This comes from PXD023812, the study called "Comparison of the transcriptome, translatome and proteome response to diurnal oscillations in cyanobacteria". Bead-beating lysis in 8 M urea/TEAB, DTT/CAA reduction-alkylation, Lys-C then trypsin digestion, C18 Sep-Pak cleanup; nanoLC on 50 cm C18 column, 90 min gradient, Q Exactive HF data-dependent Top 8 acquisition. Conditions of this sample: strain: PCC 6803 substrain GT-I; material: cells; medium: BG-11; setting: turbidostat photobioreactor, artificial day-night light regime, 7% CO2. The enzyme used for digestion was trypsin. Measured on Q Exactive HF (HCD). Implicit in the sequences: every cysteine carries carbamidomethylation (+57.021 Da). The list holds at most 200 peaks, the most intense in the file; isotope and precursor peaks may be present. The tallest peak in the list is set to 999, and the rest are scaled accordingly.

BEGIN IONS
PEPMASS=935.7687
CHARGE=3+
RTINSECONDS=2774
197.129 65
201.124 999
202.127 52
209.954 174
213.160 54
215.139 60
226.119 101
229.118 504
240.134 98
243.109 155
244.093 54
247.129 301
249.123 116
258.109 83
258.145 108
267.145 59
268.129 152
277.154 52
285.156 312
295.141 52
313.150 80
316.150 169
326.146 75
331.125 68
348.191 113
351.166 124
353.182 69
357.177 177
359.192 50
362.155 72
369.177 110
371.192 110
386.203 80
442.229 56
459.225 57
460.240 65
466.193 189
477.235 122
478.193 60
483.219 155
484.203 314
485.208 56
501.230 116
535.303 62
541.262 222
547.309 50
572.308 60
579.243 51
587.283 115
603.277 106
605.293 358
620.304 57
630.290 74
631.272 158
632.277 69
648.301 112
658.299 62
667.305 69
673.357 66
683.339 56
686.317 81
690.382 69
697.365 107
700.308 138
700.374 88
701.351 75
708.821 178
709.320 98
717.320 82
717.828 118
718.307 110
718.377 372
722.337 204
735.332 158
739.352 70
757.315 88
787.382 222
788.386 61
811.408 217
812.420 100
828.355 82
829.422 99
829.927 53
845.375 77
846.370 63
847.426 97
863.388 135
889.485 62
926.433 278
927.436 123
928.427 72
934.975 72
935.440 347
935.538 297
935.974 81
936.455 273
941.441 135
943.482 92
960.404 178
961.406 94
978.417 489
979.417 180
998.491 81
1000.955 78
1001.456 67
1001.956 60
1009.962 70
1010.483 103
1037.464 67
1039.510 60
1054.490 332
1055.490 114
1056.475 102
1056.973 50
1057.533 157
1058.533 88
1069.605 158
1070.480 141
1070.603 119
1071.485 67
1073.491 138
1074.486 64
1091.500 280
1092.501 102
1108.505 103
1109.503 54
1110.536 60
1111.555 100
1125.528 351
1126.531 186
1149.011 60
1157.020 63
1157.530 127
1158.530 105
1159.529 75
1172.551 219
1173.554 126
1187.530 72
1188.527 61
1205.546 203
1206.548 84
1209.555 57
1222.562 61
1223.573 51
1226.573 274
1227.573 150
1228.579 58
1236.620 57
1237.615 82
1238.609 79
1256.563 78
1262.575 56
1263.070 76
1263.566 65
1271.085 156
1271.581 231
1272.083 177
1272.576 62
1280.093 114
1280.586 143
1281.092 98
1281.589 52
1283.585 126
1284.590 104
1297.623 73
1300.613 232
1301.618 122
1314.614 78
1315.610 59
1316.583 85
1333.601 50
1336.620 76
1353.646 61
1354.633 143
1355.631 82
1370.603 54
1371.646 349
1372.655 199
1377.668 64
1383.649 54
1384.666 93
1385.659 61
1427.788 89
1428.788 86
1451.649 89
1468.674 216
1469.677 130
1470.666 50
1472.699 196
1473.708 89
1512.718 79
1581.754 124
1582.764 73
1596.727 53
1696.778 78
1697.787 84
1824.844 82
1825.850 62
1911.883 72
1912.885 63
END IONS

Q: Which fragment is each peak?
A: 247.129 (y2 +ID), 362.155 (y3 +D), 787.382 (y7), 943.482 (y8 +R), 1057.533 (y9 +N), 1172.551 (y10 +D), 1300.613 (y11 +Q), 1371.646 (y12 +A), 1472.699 (y13 +T), 285.156 (b3 +QGV), 386.203 (b4 +T), 501.230 (b5 +D), 648.301 (b6 +F), 735.332 (b7 +S), 863.388 (b9 +GA), 978.417 (b10 +D), 1091.500 (b11 +I), 1205.546 (b12 +N), 1333.601 (b13 +Q), 1009.962 (b19++), 1222.562 (b23++), 1280.093 (b24++ +D), 1336.620 (b25++ +I), 229.118 (y2-H2O), 1039.510 (y9-H2O), 1283.585 (y11-NH3), 1353.646 (y12-H2O), 1354.633 (y12-NH3), 1696.778 (y15-H2O), 267.145 (b3-H2O), 268.129 (b3-NH3), 369.177 (b4-NH3), 483.219 (b5-H2O), 484.203 (b5-NH3), 630.290 (b6-H2O), 631.272 (b6-NH3), 717.320 (b7-H2O), 718.307 (b7-NH3), 845.375 (b9-H2O), 960.404 (b10-H2O), 1073.491 (b11-H2O), 1187.530 (b12-H2O), 1316.583 (b13-NH3), 1000.955 (b19-H2O++), 1157.020 (b22-H2O++), 1157.530 (b22-NH3++), 1271.085 (b24-H2O++), 620.304 (a6), 201.124 (int. VT), 226.119 (int. PQ), 240.134 (int. GVT-H2O), 243.109 (int. NQ), 244.093 (int. QD), 258.145 (int. GVT), 295.141 (int. PQS-H2O), 313.150 (int. PQS), 316.150 (int. VTD), 331.125 (int. SGAD), 357.177 (int. GADI), 541.262 (int. PQSID), 202.127 (int. VT 13C), 485.208 (b5-NH3 13C), 632.277 (b6-NH3 13C), 788.386 (y7 13C), 961.406 (b10-H2O 13C), 979.417 (b10 13C), 1001.456 (b19-H2O++ 13C), 1001.956 (b19-H2O++ 13C2), 1058.533 (y9 13C), 1074.486 (b11-H2O 13C), 1092.501 (b11 13C), 1173.554 (y10 13C), 1188.527 (b12-H2O 13C), 1206.548 (b12 13C), 1271.581 (b24-H2O++ 13C), 1272.083 (b24-H2O++ 13C2), 1272.576 (b24-H2O++ 13C3), 1280.586 (b24++ 13C), 1281.092 (b24++ 13C2), 1281.589 (b24++ 13C3), 1284.590 (y11-NH3 13C), 1301.618 (y11 13C), 1355.631 (y12-NH3 13C), 1372.655 (y12 13C), 1473.708 (y13 13C), 1697.787 (y15-H2O 13C)

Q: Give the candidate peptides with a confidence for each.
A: QGVTDFSGADINQTAQDNRPQSIDID - 99%

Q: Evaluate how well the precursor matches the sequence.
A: The theoretical value, m/z 935.7689, yields a relative error of -0.2 ppm.

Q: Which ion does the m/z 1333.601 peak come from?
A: The signal at m/z 1333.601 corresponds to b13, namely the first 13 residues (QGVTDFSGADINQ), charge 1+.

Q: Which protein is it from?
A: UPF0426 protein ssl0294 (ssl0294, P74786), residues 45 to 70.

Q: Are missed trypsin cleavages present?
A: There are none.